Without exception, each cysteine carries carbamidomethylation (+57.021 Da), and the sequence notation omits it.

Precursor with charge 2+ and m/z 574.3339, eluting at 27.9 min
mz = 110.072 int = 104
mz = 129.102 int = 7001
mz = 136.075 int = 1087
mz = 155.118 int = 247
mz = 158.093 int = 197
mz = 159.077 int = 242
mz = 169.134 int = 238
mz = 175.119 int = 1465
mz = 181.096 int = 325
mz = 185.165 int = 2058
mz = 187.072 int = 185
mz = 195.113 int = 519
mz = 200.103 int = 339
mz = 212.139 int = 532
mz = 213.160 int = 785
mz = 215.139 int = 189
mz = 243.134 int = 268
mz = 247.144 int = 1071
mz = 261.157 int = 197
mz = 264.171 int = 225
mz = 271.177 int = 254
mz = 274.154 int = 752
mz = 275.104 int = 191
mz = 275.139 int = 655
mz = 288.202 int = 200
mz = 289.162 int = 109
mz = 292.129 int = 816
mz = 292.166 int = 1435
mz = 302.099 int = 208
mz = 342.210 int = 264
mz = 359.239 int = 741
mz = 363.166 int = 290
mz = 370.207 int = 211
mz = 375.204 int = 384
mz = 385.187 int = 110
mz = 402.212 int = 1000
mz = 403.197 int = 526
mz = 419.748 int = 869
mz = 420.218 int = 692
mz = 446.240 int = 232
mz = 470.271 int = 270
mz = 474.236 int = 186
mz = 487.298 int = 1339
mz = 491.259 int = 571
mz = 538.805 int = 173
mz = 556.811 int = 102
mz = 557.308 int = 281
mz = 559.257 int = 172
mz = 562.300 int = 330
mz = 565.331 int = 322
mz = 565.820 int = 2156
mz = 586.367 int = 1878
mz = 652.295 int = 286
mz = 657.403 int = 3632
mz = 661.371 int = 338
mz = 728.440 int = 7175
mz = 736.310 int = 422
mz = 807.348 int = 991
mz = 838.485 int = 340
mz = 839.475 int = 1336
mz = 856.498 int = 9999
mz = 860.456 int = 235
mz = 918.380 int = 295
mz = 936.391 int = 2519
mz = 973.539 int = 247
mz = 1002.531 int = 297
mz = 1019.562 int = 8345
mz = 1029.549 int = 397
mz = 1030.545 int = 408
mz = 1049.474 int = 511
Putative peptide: KYQAAVQALR (confidence 99%)
Elemental formula: C51H86N16O14
Precursor mass error: +2.0 ppm
Backbone bonds with an ion: 9 of 9
Neutral mass: 1146.653 Da
Order taken from the database: none
What each peak is:
y1: 175.119
y2: 288.202
y3: 359.239
y4: 487.298
y5: 586.367
y6: 657.403
y7: 728.440
y8: 856.498
y9: 1019.562
b2: 292.166
b4: 491.259
b5: 562.300
b6: 661.371
b8: 860.456
b9: 973.539
y1-NH3: 158.093
y2-NH3: 271.177
y3-NH3: 342.210
y4-NH3: 470.271
y8-NH3: 839.475
y9-NH3: 1002.531
b2-H2O: 274.154
b2-NH3: 275.139
b3-H2O: 402.212
b3-NH3: 403.197
b4-NH3: 474.236
a2: 264.171
precursor-H2O++: 565.331
precursor-NH3++: 565.820
internal QA: 200.103
internal YQ: 292.129
internal YQA: 363.166
internal QAAV: 370.207
Y immonium: 136.075

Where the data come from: In terms of species, the sample is from Homo sapiens. Fragmentation mode: HCD.